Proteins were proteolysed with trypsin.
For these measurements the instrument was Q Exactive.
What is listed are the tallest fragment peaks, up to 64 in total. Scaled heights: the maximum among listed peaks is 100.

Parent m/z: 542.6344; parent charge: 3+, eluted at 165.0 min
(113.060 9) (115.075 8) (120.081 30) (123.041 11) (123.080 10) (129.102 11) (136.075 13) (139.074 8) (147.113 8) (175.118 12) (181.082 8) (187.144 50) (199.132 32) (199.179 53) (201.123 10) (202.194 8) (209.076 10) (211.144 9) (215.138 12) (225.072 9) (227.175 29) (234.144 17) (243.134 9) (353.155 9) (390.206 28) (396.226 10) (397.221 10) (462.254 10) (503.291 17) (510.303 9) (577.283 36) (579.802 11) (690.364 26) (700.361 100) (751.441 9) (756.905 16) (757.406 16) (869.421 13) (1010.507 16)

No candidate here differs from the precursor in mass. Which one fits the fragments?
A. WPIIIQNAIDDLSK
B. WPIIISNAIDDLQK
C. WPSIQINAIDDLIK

The answer is A. Totals of matched b and y ions: 8 for A, 4 for B and 2 for C.

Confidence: 0.99
Annotated peaks: 129.102 is y1-H2O | 147.113 is y1 | 234.144 is y2 | 397.221 is b3 | 462.254 is y4 | 510.303 is b4 | 577.283 is y5 | 690.364 is y6 | 751.441 is b6